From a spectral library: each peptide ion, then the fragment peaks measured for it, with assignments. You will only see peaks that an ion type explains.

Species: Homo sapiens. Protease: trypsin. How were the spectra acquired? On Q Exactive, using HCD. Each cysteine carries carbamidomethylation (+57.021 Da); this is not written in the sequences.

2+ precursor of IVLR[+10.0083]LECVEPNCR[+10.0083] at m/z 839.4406
- 185.127 (23) y(1)
- 185.165 (24) a(2)
- 213.158 (25) b(2)
- 372.131 (15) internal PNC
- 556.252 (100) y(4)
- 944.405 (17) y(7)
- 993.562 (15) b(8)
- 1094.616 (21) a(9)
- 1122.620 (76) b(9)
- 1186.522 (19) y(9)
Confidence in the match: firm, 99%